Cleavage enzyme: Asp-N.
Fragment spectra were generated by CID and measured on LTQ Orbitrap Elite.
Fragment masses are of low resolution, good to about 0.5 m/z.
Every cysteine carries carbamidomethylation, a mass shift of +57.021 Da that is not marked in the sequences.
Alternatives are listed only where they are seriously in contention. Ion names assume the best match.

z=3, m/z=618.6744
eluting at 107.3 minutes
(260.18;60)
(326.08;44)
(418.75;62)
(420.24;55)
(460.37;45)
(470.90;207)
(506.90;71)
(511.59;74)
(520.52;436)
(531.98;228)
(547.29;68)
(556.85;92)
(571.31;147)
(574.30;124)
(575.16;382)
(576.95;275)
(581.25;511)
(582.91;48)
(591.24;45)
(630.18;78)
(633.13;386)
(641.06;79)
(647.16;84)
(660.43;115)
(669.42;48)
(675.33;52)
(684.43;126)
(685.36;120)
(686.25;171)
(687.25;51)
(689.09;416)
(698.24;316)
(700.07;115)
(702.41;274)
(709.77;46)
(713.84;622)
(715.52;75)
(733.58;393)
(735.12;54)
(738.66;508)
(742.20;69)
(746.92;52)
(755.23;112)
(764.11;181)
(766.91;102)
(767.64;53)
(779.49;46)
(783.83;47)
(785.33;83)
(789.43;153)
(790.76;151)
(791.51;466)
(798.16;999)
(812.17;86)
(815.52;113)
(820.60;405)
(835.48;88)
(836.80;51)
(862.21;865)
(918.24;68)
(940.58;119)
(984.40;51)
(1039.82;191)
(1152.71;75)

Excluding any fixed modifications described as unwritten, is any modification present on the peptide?
None to report.

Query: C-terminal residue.
That is leucine or isoleucine (L/I).

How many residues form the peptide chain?
The peptide is 16 residues long.

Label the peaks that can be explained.
260.18 (y2), 460.37 (y4), 574.30 (y5), 702.41 (y6), 815.52 (y7), 700.07 (y12++), 764.11 (y13++), 820.60 (y14++), 940.58 (b8), 470.90 (b8++), 1039.82 (b9), 520.52 (b9++), 1152.71 (b10), 576.95 (b10++), 641.06 (b11++), 698.24 (b12++), 733.58 (b13++), 798.16 (b14++), 862.21 (b15++), 575.16 (b15+++), 684.43 (y6-H2O), 689.09 (b12-H2O++)

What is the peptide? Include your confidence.
DVLQRAEQVLQNAEKL
Estimated confidence: confident
Next best: none close